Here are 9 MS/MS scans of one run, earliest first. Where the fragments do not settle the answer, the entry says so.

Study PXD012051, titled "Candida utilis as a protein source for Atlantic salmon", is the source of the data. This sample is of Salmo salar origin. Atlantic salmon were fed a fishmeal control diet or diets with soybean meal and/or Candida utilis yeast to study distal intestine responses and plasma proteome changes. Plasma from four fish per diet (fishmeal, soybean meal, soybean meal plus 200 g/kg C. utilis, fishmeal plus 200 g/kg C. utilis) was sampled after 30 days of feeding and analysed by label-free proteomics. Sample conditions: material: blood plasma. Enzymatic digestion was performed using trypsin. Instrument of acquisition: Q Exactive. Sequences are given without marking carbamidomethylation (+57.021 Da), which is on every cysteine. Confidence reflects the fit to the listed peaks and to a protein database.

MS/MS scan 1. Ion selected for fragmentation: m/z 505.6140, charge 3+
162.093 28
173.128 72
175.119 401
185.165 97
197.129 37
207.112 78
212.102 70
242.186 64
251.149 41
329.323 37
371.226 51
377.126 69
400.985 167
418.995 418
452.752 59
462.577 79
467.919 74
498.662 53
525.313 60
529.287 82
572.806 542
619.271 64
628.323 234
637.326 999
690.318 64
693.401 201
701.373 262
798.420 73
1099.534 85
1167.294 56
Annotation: 175.119 y1, 529.287 y8²⁺, 572.806 y9²⁺, 637.326 y10²⁺, 701.373 y11²⁺, 467.919 y11³⁺, 242.186 b2, 371.226 b3, 798.420 y6-NH3, 628.323 y10-H2O²⁺
Suggested sequence: LKESLEQLRQDR (confidence 0.90)
Bonds covered: 5 of 11
Organism: Salmo salar
Observed mass: 1513.820 Da

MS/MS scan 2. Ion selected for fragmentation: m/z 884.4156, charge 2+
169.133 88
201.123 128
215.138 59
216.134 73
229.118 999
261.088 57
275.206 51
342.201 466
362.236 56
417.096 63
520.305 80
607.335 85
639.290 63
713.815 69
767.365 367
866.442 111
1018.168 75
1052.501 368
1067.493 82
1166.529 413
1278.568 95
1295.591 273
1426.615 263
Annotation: 275.206 y2, 362.236 y3, 520.305 y5, 607.335 y6, 767.365 y7, 866.442 y8, 1052.501 y10, 1166.529 y11, 1295.591 y12, 1426.615 y13, 713.815 y13²⁺, 229.118 b2, 342.201 b3, 1278.568 y12-NH3, 639.290 y12-H2O²⁺, 201.123 a2, 216.134 internal SK, 261.088 internal ME
Suggested sequence: VELMENGEVCSSASKK (confidence 0.99)
Bonds covered: 11 of 15
Observed mass: 1766.817 Da

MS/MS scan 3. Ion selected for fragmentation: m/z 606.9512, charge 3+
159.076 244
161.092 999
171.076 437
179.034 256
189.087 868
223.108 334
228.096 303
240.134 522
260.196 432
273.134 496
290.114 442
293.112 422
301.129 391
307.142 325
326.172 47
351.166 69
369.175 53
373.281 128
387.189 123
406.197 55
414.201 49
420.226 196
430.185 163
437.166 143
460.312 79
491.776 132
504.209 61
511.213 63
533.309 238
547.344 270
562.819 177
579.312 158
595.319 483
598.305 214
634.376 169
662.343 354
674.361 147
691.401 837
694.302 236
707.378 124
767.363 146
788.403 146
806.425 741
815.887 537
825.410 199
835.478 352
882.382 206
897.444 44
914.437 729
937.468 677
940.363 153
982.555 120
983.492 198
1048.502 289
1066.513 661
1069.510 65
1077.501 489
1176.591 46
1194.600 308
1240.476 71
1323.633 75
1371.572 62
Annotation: 260.196 y2, 373.281 y3, 460.312 y4, 547.344 y5, 634.376 y6, 691.401 y7, 806.425 y8, 937.468 y9, 1066.513 y10, 1194.600 y11, 1323.633 y12, 815.887 y15²⁺, 189.087 b2, 882.382 b8, 1048.502 y10-H2O, 1176.591 y11-H2O, 171.076 b2-H2O, 228.096 b3-H2O, 161.092 a2, 159.076 internal TG, 293.112 internal YE, 369.175 internal EKE-H2O, 387.189 internal EKE, 437.166 internal GSYE, 504.209 internal KEMD
Suggested sequence: STGSYEKEMDGSSSLIK (confidence 0.99)
Bonds covered: 12 of 16
Organism: Salmo salar
Observed mass: 1817.832 Da

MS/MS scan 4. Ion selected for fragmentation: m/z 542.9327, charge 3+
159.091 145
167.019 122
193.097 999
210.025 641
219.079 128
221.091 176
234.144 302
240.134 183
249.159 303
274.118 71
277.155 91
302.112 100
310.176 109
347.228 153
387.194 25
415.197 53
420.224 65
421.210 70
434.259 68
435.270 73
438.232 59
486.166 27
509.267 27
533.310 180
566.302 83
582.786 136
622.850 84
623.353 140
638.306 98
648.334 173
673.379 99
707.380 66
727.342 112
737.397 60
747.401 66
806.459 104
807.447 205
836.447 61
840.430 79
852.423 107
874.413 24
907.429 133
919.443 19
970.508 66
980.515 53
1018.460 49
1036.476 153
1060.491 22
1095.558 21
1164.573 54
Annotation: 234.144 y2, 347.228 y3, 533.310 y4, 648.334 y5, 747.401 y6, 907.429 y7, 1036.476 y8, 1164.573 y9, 582.786 y9²⁺, 221.091 b2, 1018.460 y8-H2O, 638.306 y10-H2O²⁺, 193.097 a2, 249.159 internal YL-CO, 274.118 internal DW-CO, 277.155 internal YL, 302.112 internal DW, 415.197 internal DWL, 159.091 imm(W)
Suggested sequence: GYLEKECVDWLSK (confidence 0.99)
Bonds covered: 9 of 12
Observed mass: 1625.776 Da

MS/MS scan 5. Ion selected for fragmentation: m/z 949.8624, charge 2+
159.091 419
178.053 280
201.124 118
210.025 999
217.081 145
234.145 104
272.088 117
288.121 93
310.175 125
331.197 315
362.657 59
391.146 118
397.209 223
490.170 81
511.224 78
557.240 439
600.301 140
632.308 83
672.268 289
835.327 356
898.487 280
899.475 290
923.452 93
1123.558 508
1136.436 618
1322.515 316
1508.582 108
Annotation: 310.175 y2, 397.209 y3, 557.240 y4, 672.268 y5, 835.327 y6, 1136.436 y8, 1322.515 y9, 1508.582 y11, 391.146 b4, 272.088 b3-H2O, 217.081 internal DT, 288.121 internal TGE, 159.091 imm(W)
Suggested sequence: SSDTGEWWDYDCSYK (confidence 0.99)
Bonds covered: 8 of 14
Observed mass: 1897.710 Da

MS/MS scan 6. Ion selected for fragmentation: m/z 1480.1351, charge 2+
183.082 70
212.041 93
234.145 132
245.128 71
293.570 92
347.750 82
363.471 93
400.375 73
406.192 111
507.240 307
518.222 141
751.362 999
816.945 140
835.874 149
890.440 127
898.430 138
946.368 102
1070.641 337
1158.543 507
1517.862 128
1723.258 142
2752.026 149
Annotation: 234.145 y2, 406.192 y4, 507.240 y5, 751.362 y7, 898.430 y8, 1158.543 y10, 245.128 internal FP, 518.222 internal PFTGD
Suggested sequence: YCTTLQYSDASSHDTAPYFPFTGDSK (confidence 0.60); alternatively other (confidence 0.40)
Observed mass: 2958.256 Da

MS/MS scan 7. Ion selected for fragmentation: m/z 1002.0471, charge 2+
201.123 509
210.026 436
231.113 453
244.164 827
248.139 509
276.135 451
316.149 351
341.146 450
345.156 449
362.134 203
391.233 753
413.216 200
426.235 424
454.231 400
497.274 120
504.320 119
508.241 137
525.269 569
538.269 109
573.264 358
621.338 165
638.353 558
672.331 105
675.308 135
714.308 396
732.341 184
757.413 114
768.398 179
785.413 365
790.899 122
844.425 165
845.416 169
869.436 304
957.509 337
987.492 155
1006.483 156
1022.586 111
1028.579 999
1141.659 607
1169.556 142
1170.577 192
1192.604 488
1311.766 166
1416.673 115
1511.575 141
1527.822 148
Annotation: 244.164 y2, 391.233 y3, 504.320 y4, 1028.579 y9, 1141.659 y10, 1311.766 y12, 1527.822 y14, 276.135 b2, 345.156 b3-H2O, 573.264 b5-H2O, 675.308 b6-NH3, 844.425 b8-H2O, 845.416 b8-NH3, 957.509 b9-H2O, 248.139 a2, 201.123 internal SL, 316.149 internal SLD, 341.146 internal PEN, 454.231 internal LPEN, 525.269 internal PENIA, 638.353 internal PENIAI
Suggested sequence: QFSLDTGILPENIAIFPK (confidence 0.90)
Bonds covered: 8 of 17
Organism: Salmo salar
Observed mass: 2002.080 Da

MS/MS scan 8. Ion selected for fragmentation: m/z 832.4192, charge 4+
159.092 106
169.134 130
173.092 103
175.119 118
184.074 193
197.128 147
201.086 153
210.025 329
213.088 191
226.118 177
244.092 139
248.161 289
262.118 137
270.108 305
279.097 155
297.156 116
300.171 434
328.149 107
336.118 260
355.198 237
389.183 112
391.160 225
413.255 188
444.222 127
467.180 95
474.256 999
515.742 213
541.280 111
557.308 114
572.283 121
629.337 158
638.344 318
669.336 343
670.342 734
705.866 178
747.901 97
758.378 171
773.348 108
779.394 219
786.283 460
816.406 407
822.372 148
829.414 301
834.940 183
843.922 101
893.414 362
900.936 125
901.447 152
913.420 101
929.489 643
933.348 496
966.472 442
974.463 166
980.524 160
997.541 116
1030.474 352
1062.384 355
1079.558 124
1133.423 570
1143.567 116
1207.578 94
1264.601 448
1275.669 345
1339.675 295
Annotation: 175.119 y1, 822.372 y7, 893.414 y8, 1030.474 y9, 515.742 y9²⁺, 1143.567 y10, 572.283 y10²⁺, 1339.675 y12, 670.342 y12²⁺, 705.866 y13²⁺, 779.394 y14²⁺, 843.922 y15²⁺, 900.936 y16²⁺, 974.463 y17²⁺, 300.171 b2, 413.255 b3, 997.541 b8, 629.337 y6-CH4SO, 758.378 y7-CH4SO, 829.414 y8-CH4SO, 966.472 y9-CH4SO, 1079.558 y10-CH4SO, 638.344 y12-CH4SO²⁺, 980.524 b8-NH3, 270.108 internal PDG, 391.160 internal FNE, 159.092 imm(W)
Suggested sequence: WLILNTQQPDGIFNEFAPVIHAEM[+15.9949]TGNVR (confidence 0.99)
Bonds covered: 14 of 28
Observed mass: 3325.648 Da

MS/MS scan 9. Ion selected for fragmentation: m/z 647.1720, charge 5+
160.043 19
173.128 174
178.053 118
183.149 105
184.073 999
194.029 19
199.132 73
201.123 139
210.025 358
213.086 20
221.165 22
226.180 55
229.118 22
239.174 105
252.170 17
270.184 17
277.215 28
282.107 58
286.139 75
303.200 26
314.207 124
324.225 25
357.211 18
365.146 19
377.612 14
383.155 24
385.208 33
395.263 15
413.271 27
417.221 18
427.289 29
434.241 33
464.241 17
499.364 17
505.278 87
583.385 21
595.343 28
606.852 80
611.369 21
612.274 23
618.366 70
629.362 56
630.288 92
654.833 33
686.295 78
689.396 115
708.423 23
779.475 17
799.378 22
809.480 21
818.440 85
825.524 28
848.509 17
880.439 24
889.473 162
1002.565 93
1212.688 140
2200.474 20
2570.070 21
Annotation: 303.200 y3, 434.241 y4, 505.278 y5, 618.366 y6, 689.396 y7, 818.440 y8, 889.473 y9, 1002.565 y10, 1212.688 y12, 606.852 y12²⁺, 201.123 b2, 314.207 b3, 427.289 b4, 583.385 b6, 417.221 y4-NH3, 173.128 a2, 286.139 internal LGD, 324.225 internal PLI, 385.208 internal GDLV, 395.263 internal PLIA, 595.343 internal PLIAEA
Suggested sequence: SLILVGLAQNLPDSTLGDLVPLIAEALAMGVK (confidence 0.90)
Bonds covered: 13 of 31
Observed mass: 3230.824 Da